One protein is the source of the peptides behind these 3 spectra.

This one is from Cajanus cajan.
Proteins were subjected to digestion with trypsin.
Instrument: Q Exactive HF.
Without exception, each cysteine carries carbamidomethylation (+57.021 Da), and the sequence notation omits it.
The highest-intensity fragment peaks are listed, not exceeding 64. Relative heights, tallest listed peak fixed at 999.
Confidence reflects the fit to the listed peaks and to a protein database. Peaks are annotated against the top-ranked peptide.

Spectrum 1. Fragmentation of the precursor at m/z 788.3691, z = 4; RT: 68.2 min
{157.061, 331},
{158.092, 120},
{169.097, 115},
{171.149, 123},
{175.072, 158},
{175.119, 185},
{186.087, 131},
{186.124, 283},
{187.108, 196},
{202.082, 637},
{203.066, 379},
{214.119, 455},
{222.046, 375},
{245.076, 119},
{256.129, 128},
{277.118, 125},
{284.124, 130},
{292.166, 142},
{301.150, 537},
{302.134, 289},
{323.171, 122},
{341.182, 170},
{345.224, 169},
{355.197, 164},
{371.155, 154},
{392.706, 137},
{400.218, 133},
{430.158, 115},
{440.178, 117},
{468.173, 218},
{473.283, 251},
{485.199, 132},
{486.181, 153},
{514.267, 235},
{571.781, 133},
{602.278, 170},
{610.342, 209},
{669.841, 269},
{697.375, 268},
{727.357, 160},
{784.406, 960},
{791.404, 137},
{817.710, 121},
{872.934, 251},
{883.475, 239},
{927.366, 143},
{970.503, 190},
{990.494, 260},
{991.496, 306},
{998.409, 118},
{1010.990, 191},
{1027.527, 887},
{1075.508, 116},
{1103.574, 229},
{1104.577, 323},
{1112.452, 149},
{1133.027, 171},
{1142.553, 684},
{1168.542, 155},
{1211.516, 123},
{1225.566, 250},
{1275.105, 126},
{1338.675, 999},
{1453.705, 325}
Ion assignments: y1 = 175.119, y3 = 345.224, y4 = 473.283, y5 = 610.342, y6 = 697.375, y7 = 784.406, y7^2+ = 392.706, y8 = 883.475, y9 = 970.503, y10 = 1027.527, y10^2+ = 514.267, y11 = 1142.553, y11^2+ = 571.781, y13 = 1338.675, y13^2+ = 669.841, y14 = 1453.705, y14^2+ = 727.357, y15^2+ = 791.404, y16^2+ = 872.934, y18^2+ = 1010.990, y19^2+ = 1075.508, y20^2+ = 1133.027, y21^2+ = 1168.542, y22^2+ = 1225.566, y23^2+ = 1275.105, b2 = 203.066, b3 = 302.134, b6 = 602.278, y1-NH3 = 158.092, b3-H2O = 284.124, b4-H2O = 371.155, b5-H2O = 485.199, b5-NH3 = 486.181, a2 = 175.072, int VS-H2O = 169.097, int NA = 186.087, int NV-CO = 186.124, int VS = 187.108, int SN = 202.082, int NV = 214.119, int DE = 245.076, int EF = 277.118, int YK = 292.166, int VSN = 301.150, int KDP = 341.182, int VSNV = 400.218, int NADE = 430.158
Assignment: SDVSNVVNADEFEYKDPVDGSVSSHQGIR
How sure: high, 99%
Next best: none close

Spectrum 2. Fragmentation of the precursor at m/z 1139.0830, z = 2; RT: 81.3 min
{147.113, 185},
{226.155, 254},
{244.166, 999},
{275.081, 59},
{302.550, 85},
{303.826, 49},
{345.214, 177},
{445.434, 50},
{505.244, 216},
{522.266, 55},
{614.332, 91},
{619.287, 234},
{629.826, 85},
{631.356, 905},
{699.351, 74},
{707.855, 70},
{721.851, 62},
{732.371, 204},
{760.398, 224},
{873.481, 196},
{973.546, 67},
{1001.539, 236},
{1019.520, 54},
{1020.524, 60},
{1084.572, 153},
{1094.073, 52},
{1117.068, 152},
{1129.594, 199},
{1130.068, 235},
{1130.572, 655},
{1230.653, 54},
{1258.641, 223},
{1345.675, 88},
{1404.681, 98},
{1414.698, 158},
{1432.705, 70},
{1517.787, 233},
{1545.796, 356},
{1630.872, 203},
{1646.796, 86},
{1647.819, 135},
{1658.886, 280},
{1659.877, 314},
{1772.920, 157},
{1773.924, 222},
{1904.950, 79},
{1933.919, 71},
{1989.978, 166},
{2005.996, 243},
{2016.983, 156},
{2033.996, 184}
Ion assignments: y1 = 147.113, y2 = 244.166, y3 = 345.214, y4 = 505.244, y5 = 619.287, y6 = 732.371, y9 = 1019.520, y13 = 1404.681, y15 = 1646.796, b5 = 631.356, b6 = 760.398, b7 = 873.481, b9 = 1001.539, b10 = 1129.594, b11 = 1258.641, b11^2+ = 629.826, b12 = 1345.675, b13 = 1432.705, b14 = 1545.796, b15 = 1658.886, b16 = 1772.920, b18 = 2033.996, y2-H2O = 226.155, b5-NH3 = 614.332, b13-H2O = 1414.698, b13-H2O^2+ = 707.855, b18-NH3 = 2016.983, a9 = 973.546, a11 = 1230.653, a14 = 1517.787, a15 = 1630.872, a18 = 2005.996, precursor-H2O^2+ = 1130.068, precursor-NH3^2+ = 1130.572, int NC = 275.081, y9 isotope = 1020.524, b15 isotope = 1659.877, b16 isotope = 1773.924
Assignment: RIFVDELGAQESSLLNCTPK
How sure: high, 99%
Next best: none close

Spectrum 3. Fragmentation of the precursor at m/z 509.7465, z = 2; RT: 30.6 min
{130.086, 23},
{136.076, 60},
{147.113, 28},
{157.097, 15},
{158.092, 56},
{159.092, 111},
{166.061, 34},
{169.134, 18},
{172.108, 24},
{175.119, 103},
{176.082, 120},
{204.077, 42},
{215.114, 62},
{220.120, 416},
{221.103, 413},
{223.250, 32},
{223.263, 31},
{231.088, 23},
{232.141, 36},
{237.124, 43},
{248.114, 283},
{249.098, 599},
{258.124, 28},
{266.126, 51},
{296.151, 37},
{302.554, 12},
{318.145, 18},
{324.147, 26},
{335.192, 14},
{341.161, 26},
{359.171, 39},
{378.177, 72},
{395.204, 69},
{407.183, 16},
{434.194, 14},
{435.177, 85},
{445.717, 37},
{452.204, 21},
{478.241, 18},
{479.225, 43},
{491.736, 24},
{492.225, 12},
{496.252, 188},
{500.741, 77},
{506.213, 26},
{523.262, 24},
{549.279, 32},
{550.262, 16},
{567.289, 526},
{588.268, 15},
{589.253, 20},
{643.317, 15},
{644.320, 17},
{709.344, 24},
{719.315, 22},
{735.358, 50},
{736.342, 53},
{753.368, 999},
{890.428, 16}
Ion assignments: y1 = 175.119, y2 = 232.141, y3 = 395.204, y4 = 496.252, y5 = 567.289, y6 = 753.368, y7 = 890.428, y7^2+ = 445.717, b2 = 266.126, b3 = 452.204, y1-NH3 = 158.092, y2-NH3 = 215.114, y3-NH3 = 378.177, y4-H2O = 478.241, y4-NH3 = 479.225, y5-H2O = 549.279, y5-NH3 = 550.262, y6-H2O = 735.358, y6-NH3 = 736.342, b2-H2O = 248.114, b2-NH3 = 249.098, b3-H2O = 434.194, b3-NH3 = 435.177, b4-NH3 = 506.213, precursor-H2O^2+ = 500.741, int WA = 258.124, int HW-CO = 296.151, int HW = 324.147, int WAT-H2O = 341.161, int WAT = 359.171, imm(Y) = 136.076, imm(W) = 159.092
Assignment: QHWATYGR
How sure: high, 99%
Next best: none close

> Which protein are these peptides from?
phosphoglucomutase (alpha-D-glucose-1,6-bisphosphate-dependent) (KK1_016050, A0A151T3C9).

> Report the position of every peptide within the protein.
RIFVDELGAQESSLLNCTPK (202-221), QHWATYGR (396-403), SDVSNVVNADEFEYKDPVDGSVSSHQGIR (445-473).

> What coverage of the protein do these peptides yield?
Covered residues: 57/544 (10%).